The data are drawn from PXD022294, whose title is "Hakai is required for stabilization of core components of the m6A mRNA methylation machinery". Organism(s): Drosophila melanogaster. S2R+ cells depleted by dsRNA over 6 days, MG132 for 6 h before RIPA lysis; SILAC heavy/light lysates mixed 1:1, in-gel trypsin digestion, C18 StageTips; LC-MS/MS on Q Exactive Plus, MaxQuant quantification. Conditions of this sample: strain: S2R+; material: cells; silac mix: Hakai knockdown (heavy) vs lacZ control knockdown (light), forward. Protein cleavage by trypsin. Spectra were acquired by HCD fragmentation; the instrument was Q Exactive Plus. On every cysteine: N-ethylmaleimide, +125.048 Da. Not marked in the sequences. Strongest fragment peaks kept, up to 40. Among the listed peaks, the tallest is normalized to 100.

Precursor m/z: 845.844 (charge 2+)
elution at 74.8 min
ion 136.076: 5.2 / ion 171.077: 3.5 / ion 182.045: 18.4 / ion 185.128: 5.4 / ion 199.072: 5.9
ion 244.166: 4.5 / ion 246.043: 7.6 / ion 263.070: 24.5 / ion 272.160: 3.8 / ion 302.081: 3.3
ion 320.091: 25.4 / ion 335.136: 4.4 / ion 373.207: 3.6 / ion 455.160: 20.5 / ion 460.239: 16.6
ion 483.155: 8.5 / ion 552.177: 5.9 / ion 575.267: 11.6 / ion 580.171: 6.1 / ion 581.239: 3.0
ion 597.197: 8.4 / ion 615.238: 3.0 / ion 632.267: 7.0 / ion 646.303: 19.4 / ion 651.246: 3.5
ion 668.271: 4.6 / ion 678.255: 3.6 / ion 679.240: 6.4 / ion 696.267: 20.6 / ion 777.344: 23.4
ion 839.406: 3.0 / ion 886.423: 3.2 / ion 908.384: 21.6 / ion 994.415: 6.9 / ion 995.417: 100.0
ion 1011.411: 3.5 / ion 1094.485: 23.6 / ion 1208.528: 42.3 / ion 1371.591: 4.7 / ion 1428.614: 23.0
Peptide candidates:
1. DM(ox)GYNVSMMADSTSR(+10) [0.99]
Chemical formula: C59[13C]6H105N15[15N]4O27S3
Theoretical neutral mass: 1689.6672 Da
Matched intensity: 87%
Bonds covered: 13 of 14
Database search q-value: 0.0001
Source protein: V-type proton ATPase catalytic subunit A isoform 2 (Vha68-2, Q27331)
Protein positions: 336-350
Order not shown by the fragments: D1-M2
Fragment matches:
immonium Y 136.076
y1 185.128
b2-CH4SO 199.072
b2 263.070
y2 272.160
b3-H2O 302.081
b3 320.091
internal-GYN 335.136
y3 373.207
a4 455.160
y4 460.239
b4 483.155
y5 575.267
b5-NH3 580.171
b5 597.197
b6-CH4SO 632.267
y6 646.303
a6 668.271
b6-H2O 678.255
b6-NH3 679.240
b6 696.267
y7 777.344
y8 908.384
y9 995.417
y10 1094.485
y11 1208.528
y12 1371.591
y13 1428.614